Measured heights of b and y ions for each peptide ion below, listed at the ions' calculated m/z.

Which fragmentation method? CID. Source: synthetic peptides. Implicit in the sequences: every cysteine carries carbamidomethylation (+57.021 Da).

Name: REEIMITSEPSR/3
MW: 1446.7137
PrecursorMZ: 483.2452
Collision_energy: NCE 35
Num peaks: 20
175.119 2 y1
244.627 2 y4²⁺
288.143 10 y5²⁺
330.163 8 b5²⁺
338.667 42 y6²⁺
359.204 100 y3
386.705 33 b6²⁺
395.209 13 y7²⁺
415.194 4 b3
437.229 62 b7²⁺
460.729 4 y8²⁺
488.246 8 y4
528.278 15 b4
545.266 63 b9²⁺
575.278 54 y5
659.318 48 b5
676.326 48 y6
772.402 37 b6
789.410 6 y7
873.450 10 b7

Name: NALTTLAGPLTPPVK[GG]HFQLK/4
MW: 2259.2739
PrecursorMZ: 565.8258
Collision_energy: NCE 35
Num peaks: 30
186.087 4 b2
299.171 11 b3
400.219 3 b4
403.236 4 y9³⁺
436.919 3 y10³⁺
457.764 1 y6²⁺
474.614 1 y11³⁺
501.267 9 b5
507.298 72 y7²⁺
525.972 51 y13³⁺
535.324 3 y4
555.825 4 y8²⁺
587.345 8 y15³⁺
604.351 28 y9²⁺
614.351 9 b6
621.028 9 y16³⁺
654.875 100 y10²⁺
667.702 13 b18³⁺
672.383 2 y5
685.388 3 b7
692.405 56 y18³⁺
705.397 2 b19³⁺
711.417 6 y11²⁺
716.084 6 y19³⁺
742.409 4 b8
759.943 41 y12²⁺
788.454 25 y13²⁺
823.972 9 y14²⁺
880.515 6 y15²⁺
931.038 3 y16²⁺

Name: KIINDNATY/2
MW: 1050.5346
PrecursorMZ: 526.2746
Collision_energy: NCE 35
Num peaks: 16
182.081 45 y1
242.186 4 b2
283.129 23 y2
354.166 2 y3
355.270 13 b3
385.214 1 b7²⁺
435.738 25 b8²⁺
468.209 3 y4
469.313 4 b4
583.236 4 y5
584.340 4 b5
697.279 15 y6
698.383 9 b6
769.420 34 b7
810.363 5 y7
870.468 100 b8